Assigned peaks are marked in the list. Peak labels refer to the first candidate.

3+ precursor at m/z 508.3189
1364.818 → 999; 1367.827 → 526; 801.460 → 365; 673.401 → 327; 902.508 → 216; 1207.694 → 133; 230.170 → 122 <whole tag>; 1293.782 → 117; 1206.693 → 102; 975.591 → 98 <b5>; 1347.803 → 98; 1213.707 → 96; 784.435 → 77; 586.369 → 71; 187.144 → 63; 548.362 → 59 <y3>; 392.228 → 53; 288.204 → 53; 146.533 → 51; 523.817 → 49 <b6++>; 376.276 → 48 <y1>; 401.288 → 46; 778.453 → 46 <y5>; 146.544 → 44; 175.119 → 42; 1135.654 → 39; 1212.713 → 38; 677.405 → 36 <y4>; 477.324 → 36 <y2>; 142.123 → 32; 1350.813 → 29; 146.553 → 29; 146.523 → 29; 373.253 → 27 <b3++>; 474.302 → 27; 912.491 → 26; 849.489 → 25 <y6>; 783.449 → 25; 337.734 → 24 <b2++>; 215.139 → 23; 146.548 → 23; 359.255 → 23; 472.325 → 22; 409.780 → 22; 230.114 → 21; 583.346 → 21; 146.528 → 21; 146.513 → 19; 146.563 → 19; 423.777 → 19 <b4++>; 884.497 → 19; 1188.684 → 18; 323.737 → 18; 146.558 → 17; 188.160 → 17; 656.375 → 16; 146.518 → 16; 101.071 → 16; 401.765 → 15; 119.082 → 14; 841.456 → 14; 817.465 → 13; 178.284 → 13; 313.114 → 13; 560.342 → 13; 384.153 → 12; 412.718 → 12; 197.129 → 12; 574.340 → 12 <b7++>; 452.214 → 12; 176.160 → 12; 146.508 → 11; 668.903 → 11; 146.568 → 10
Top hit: [TMT6plex]-SK[TMT6plex]ATEATK[TMT6plex]
Probability correct: 90%
PTMs: a TMT 6/10/11-plex tag on the N-terminus, a TMT 6/10/11-plex tag on K2 and a TMT 6/10/11-plex tag on K8 | Molecular formula: C58[13C]12H122N13[15N]3O20 | Monoisotopic mass: 1521.9335 Da | Error: +0.9 ppm | Bonds covered: 6 of 7 | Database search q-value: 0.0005 | Stretches of unproven order: S1-K2

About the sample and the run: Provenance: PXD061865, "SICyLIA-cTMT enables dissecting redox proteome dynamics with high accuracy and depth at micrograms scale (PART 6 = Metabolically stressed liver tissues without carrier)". Species sampled: Mus musculus. This study develops SICyLIA-TMT, which labels reduced and reversibly oxidized cysteines with light and heavy iodoacetamide and multiplexes samples with TMT, to quantify cysteine oxidation and protein levels together. This part measures liver tissue from leptin-deficient obese ob/ob mice and lean wild-type mice without a carrier channel, with all samples mixed in one TMT set. Recorded for this sample: strain: C57BL/6J background; material: liver; tmt channels: wild type and ob/ob mouse livers. The protease used was trypsin. Instrument | Orbitrap Fusion Lumos. Multiply charged fragments may be listed at their singly charged m/z, since the data were charge-deconvoluted.